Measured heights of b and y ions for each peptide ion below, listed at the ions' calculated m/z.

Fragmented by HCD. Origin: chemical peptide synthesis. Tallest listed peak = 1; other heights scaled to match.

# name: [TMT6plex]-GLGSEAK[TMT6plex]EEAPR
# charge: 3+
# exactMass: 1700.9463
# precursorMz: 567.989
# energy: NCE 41
175.119 / 0.66 "y1"
272.172 / 0.38 "y2"
287.192 / 0.37 "b1"
343.209 / 0.80 "y3"
400.276 / 0.21 "b2"
457.297 / 0.21 "b3"
472.251 / 0.45 "y4"
479.780 / 0.05 "y6++"
515.298 / 0.31 "y7++"
544.329 / 0.25 "b4"
551.337 / 0.43 "b7++"
579.819 / 0.05 "y8++"
601.294 / 0.16 "y5"
615.858 / 0.61 "b8++"
623.335 / 0.10 "y9++"
651.846 / 0.24 "y10++"
673.372 / 0.46 "b5"
680.380 / 1.00 "b9++"
708.388 / 0.14 "y11++"
715.898 / 0.31 "b10++"
744.409 / 0.20 "b6"
958.552 / 0.03 "y6"
1029.589 / 0.05 "y7"
1158.632 / 0.03 "y8"
1245.664 / 0.06 "y9"
1302.685 / 0.05 "y10"

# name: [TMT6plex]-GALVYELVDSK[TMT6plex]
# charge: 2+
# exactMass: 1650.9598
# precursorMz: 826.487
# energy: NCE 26
287.192 / 0.06 "b1"
358.229 / 0.14 "b2"
376.276 / 0.19 "y1"
463.308 / 1.00 "y2"
471.313 / 0.26 "b3"
570.381 / 0.44 "b4"
578.335 / 0.21 "y3"
677.403 / 0.17 "y4"
733.445 / 0.17 "b5"
790.487 / 0.21 "y5"
862.487 / 0.25 "b6"
919.530 / 0.13 "y6"
975.571 / 0.16 "b7"
1074.640 / 0.16 "b8"
1082.593 / 0.36 "y7"
1181.661 / 0.14 "y8"
1189.667 / 0.61 "b9"
1276.699 / 0.08 "b10"
1294.746 / 0.10 "y9"
1365.783 / 0.03 "y10"

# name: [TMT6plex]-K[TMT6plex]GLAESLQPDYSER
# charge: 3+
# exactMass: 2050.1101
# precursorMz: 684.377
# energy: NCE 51
175.119 / 1.00 "y1"
294.218 / 0.11 "b1++"
304.162 / 0.11 "y2"
322.728 / 0.35 "b2++"
379.270 / 0.47 "b3++"
391.194 / 0.13 "y3"
414.789 / 0.37 "b4++"
479.310 / 0.57 "b5++"
522.826 / 0.28 "b6++"
554.257 / 0.61 "y4"
579.368 / 0.02 "b7++"
587.428 / 0.12 "b1"
644.450 / 0.13 "b2"
669.284 / 0.07 "y5"
757.534 / 0.09 "b3"
766.337 / 0.10 "y6"
828.571 / 0.06 "b4"
957.613 / 0.06 "b5"
1044.645 / 0.03 "b6"
1094.511 / 0.02 "y9"

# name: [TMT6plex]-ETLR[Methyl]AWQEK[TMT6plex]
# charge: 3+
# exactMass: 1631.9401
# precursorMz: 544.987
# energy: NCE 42
359.213 / 0.53 "b1"
372.234 / 0.29 "b4++"
376.276 / 0.97 "y1"
460.260 / 0.76 "b2"
500.793 / 0.08 "b6++"
505.318 / 1.00 "y2"
564.822 / 0.16 "b7++"
573.345 / 0.55 "b3"
587.351 / 0.08 "y7++"
629.343 / 0.23 "b8++"
633.377 / 0.86 "y3"
637.875 / 0.30 "y8++"
819.456 / 0.41 "y4"
890.493 / 0.42 "y5"

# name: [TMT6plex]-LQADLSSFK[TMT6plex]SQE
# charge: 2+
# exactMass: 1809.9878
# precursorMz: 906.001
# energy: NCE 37
343.254 / 0.43 "b1"
471.313 / 0.42 "b2"
542.350 / 0.18 "b3"
657.377 / 1.00 "b4"
720.409 / 0.28 "y4"
724.929 / 0.26 "b9++"
768.445 / 0.15 "b10++"
770.461 / 0.27 "b5"
832.475 / 0.18 "b11++"
857.493 / 0.29 "b6"
867.477 / 0.20 "y5"
944.525 / 0.17 "b7"
954.509 / 0.28 "y6"
1041.541 / 0.29 "y7"
1091.593 / 0.14 "b8"
1154.625 / 0.39 "y8"
1269.652 / 0.20 "y9"
1340.690 / 0.24 "y10"
1468.748 / 0.17 "y11"

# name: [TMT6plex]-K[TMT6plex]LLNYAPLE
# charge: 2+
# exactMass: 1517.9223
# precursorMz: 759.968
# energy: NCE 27
261.145 / 0.04 "y2"
358.197 / 0.50 "y3"
429.234 / 0.06 "y4"
464.323 / 0.06 "b4++"
545.855 / 0.22 "b5++"
581.373 / 1.00 "b6++"
587.428 / 0.02 "b1"
629.900 / 0.10 "b7++"
686.442 / 0.32 "b8++"
700.512 / 0.01 "b2"
813.596 / 0.02 "b3"
927.639 / 0.03 "b4"
1090.703 / 0.07 "b5"
1161.740 / 0.31 "b6"

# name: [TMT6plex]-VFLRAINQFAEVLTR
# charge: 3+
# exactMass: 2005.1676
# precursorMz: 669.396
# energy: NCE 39
175.119 / 0.48 "y1"
276.167 / 0.08 "y2"
329.239 / 0.15 "b1"
373.250 / 0.13 "b4++"
389.251 / 0.09 "y3"
408.768 / 0.03 "b5++"
465.310 / 0.03 "b6++"
476.307 / 0.19 "b2"
488.319 / 0.25 "y4"
522.332 / 0.08 "b7++"
586.361 / 0.24 "b8++"
589.391 / 0.11 "b3"
617.362 / 0.14 "y5"
659.895 / 0.21 "b9++"
688.399 / 0.30 "y6"
695.414 / 0.31 "b10++"
709.399 / 0.02 "y12++"
759.935 / 1.00 "b11++"
765.941 / 0.03 "y13++"
809.469 / 0.23 "b12++"
816.529 / 0.02 "b5"
835.467 / 0.25 "y7"
839.475 / 0.11 "y14++"
866.011 / 0.05 "b13++"
916.535 / 0.08 "b14++"
929.613 / 0.02 "b6"
963.526 / 0.12 "y8"
1043.656 / 0.02 "b7"
1077.569 / 0.23 "y9"
1171.715 / 0.02 "b8"
1190.653 / 0.10 "y10"
1261.690 / 0.15 "y11"
1389.820 / 0.02 "b10"
1518.863 / 0.05 "b11"
1617.931 / 0.01 "b12"

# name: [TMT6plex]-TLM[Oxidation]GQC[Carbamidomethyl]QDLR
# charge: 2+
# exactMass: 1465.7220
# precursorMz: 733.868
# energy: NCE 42
175.119 / 0.73 "y1"
288.203 / 1.00 "y2"
331.218 / 0.51 "b1"
403.230 / 0.05 "y3"
444.302 / 0.31 "b2"
531.289 / 0.07 "y4"
591.337 / 0.06 "b3"
648.359 / 0.02 "b4"
691.319 / 0.05 "y5"
776.417 / 0.04 "b5"
819.378 / 0.03 "y6"
876.399 / 0.20 "y7"

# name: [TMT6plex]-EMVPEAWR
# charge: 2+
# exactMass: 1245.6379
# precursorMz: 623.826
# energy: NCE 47
175.119 / 0.75 "y1"
359.213 / 0.89 "b1"
361.198 / 0.07 "y2"
432.235 / 0.30 "y3"
490.253 / 1.00 "b2"
589.322 / 0.71 "b3"
658.331 / 0.16 "y5"
686.374 / 0.03 "b4"
757.399 / 0.04 "y6"
815.417 / 0.16 "b5"
886.454 / 0.01 "b6"
888.440 / 0.08 "y7"

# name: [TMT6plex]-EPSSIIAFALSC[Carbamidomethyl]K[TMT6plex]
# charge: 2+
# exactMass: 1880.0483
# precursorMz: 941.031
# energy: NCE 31
359.213 / 1.00 "b1"
376.276 / 0.14 "y1"
536.306 / 0.18 "y2"
623.338 / 0.28 "y3"
630.330 / 0.12 "b4"
736.422 / 0.13 "y4"
743.414 / 0.26 "b5"
761.929 / 0.10 "y12++"
807.460 / 0.20 "y5"
856.498 / 0.21 "b6"
927.535 / 0.20 "b7"
954.528 / 0.20 "y6"
1025.565 / 0.19 "y7"
1074.603 / 0.07 "b8"
1138.649 / 0.13 "y8"
1145.640 / 0.11 "b9"
1258.724 / 0.07 "b10"
1338.765 / 0.06 "y10"
1522.850 / 0.25 "y12"

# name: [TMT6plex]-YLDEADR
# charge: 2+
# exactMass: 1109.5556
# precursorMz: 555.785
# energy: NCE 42
175.119 / 1.00 "y1"
290.146 / 0.06 "y2"
361.183 / 0.19 "y3"
393.234 / 0.34 "b1"
490.226 / 0.36 "y4"
506.318 / 0.14 "b2"
605.253 / 0.06 "y5"
621.345 / 0.60 "b3"
718.337 / 0.06 "y6"
750.387 / 0.17 "b4"
821.424 / 0.02 "b5"